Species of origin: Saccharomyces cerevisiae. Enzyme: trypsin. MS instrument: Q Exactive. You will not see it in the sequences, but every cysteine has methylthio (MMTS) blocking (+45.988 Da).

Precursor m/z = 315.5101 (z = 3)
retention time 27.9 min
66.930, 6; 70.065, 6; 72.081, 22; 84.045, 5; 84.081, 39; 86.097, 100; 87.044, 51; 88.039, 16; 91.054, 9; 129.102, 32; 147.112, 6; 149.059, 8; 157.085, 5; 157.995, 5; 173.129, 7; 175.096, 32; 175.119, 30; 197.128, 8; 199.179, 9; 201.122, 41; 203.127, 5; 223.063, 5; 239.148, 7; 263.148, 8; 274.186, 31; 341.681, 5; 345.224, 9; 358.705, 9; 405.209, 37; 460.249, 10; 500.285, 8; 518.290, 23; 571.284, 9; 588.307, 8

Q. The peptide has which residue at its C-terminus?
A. Arginine, R.

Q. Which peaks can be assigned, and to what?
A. 175.119 is y1 +R, 274.186 is y2 +V, 345.224 is y3 +A, 460.249 is y4 +D, 588.307 is y5 +Q, 358.705 is y6++ +K, 571.284 is y5-NH3, 88.039 is a1, 201.122 is a2, 72.081 is imm. V, 84.045 is imm. Q-NH3, 84.081 is imm. K-NH3, 86.097 is imm. L/I

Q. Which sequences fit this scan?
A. DIKQDAVR, 0.99